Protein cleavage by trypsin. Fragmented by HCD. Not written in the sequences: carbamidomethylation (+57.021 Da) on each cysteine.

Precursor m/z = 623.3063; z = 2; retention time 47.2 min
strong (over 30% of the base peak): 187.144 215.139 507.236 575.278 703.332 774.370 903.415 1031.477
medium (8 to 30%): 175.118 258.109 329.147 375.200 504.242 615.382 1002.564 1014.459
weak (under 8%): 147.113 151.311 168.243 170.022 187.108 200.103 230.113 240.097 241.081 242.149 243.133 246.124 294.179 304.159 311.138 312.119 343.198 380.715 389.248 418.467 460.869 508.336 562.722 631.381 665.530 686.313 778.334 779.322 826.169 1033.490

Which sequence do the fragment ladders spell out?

A neutral mass of 1244.598 Da follows from the precursor at m/z 623.3063 with charge 2+.

y series read C-terminus first; origin at water plus a proton (19.018):
y1 175.118: +156.100 = R
y2 304.159: +129.041 = E
y3 375.200: +71.041 = A
y4 504.242: +129.042 = E
y5 575.278: +71.036 = A
y6 703.332: +128.054 = Q
y7 774.370: +71.038 = A
y8 903.415: +129.045 = E
y9 1031.477: +128.062 = Q
From the final y ion to the whole peptide (MH+): 214.13 = a gap that fits L/I + T (order open)

b series, read from the N-terminus, starting from a proton (1.007):
b2 215.139: +214.132 = a gap that fits L/I + T (order open)
b3 343.198: +128.059 = Q

Sequence with mass gaps: [gap 214.132]QEAQAEAER.

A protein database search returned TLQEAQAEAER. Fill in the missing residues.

The gap of 214.132 is TL, calculated 214.132.
Peptide mass: 1244.600 Da (calculated).

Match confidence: 99%
Peak identities:
187.14,a2
903.42,y8
774.37,y7
1031.48,y9
575.28,y5
507.24,y9-H2O^2
215.14,b2
703.33,y6
1014.46,y9-NH3
175.12,y1
329.15,internal-QEA
375.20,y3
258.11,internal-QE
504.24,y4
686.31,y6-NH3
230.11,internal-QE-CO
200.10,internal-AQ
343.20,b3
304.16,y2
240.10,internal-QE-H2O
242.15,internal-LQ